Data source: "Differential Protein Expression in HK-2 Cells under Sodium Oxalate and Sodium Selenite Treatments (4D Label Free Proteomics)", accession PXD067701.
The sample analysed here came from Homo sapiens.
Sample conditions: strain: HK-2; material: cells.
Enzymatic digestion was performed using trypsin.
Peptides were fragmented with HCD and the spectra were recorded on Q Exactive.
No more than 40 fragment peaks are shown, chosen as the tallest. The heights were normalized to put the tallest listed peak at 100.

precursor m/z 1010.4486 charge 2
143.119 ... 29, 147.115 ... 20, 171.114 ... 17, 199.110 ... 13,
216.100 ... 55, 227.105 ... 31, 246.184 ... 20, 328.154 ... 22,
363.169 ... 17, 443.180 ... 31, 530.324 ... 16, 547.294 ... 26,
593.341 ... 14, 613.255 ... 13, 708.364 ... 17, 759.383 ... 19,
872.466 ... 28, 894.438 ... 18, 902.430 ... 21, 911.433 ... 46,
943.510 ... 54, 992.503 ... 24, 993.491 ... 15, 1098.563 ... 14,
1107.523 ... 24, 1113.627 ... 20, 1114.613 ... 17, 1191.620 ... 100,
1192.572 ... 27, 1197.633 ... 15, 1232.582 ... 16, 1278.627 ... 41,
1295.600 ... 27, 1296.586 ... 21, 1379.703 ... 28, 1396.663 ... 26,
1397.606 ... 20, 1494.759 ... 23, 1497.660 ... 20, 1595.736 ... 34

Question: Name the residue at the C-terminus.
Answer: K, that is, lysine.

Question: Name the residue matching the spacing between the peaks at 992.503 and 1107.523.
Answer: Observed difference: 115.020. Matching residue: aspartate (D). Residue mass: 115.027.

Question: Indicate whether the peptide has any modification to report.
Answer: Yes, this peptide carries carbamidomethylation on C4.

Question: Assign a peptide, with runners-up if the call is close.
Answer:
1) SQFC[Carbamidomethyl]TTGMDGGMSIWDVK: confident

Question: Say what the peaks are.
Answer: 147.12: y1+, 216.10: b2+, 246.18: y2+, 363.17: b3+, 547.29: y4+, 992.50: y9+, 1107.52: y10+, 1295.60: y12+